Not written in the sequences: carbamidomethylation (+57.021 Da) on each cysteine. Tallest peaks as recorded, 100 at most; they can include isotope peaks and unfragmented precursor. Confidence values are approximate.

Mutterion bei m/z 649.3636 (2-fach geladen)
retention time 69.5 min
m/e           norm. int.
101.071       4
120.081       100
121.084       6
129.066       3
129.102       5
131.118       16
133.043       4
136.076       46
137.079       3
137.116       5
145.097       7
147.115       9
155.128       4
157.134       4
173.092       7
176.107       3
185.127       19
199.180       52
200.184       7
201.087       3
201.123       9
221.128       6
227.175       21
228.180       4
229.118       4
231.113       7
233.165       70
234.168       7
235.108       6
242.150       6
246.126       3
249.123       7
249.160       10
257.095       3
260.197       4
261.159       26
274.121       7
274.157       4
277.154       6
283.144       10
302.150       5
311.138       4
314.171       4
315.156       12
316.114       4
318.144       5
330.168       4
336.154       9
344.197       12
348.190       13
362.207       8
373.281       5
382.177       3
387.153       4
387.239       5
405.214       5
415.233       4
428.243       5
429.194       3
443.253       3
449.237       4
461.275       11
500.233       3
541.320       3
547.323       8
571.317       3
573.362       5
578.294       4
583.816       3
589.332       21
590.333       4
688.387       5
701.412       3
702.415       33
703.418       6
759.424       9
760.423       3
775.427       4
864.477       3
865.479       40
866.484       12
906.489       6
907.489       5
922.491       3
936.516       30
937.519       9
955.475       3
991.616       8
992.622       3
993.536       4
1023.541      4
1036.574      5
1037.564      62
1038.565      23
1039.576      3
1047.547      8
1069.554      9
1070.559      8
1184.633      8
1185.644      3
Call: LFTAYLQLYR[+10.0083] - firm
Modified residues: a heavy SILAC label on R10
Molecular formula: C57[13C]6H94N10[15N]4O15
Theoretical neutral mass: 1296.7106 Da
Precursor error: +1.6 ppm
Bonds covered: 9 of 9
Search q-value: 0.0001
Protein: DNA-directed RNA polymerase I subunit RPA1 (POLR1A, O95602)
Organism: Homo sapiens
Precursor neutral mass: 1296.713 Da
Residues the ladder does not order: none
Peaks accounted for: 101.071 is imm Q, 120.081 is imm F, 121.084 is imm F+i, 136.076 is imm Y, 137.079 is imm Y+i, 145.097 is internal TA-CO, 173.092 is internal TA, 185.127 is y1, 221.128 is internal FT-CO, 231.113 is internal FT-H2O, 233.165 is a2, 234.168 is a2+i, 235.108 is internal AY, 242.150 is internal LQ, 249.123 is internal FT, 249.160 is internal YL-CO, 261.159 is b2, 277.154 is internal YL, 318.144 is internal TAY-H2O, 336.154 is internal TAY, 344.197 is b3-H2O, 348.190 is y2, 362.207 is b3, 405.214 is internal YLQ, 415.233 is b4-H2O, 449.237 is internal TAYL, 461.275 is y3, 578.294 is b5-H2O, 583.816 is y9-H2O(2+), 589.332 is y4, 590.333 is y4+i, 702.415 is y5, 703.418 is y5+i, 865.479 is y6, 866.484 is y6+i, 936.516 is y7, 937.519 is y7+i, 1037.564 is y8, 1038.565 is y8+i, 1039.576 is y8+2i, 1184.633 is y9, 1185.644 is y9+i

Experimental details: Species of origin: Homo sapiens. The sample: strain: HEK293T; material: nuclear extract pull-down; extract: mononucleosome pull-down, in-gel digest; bait: H2AK119ub1 mononucleosome and unmodified H2A mononucleosome mixed. Digested with trypsin. Acquired on Q Exactive with HCD.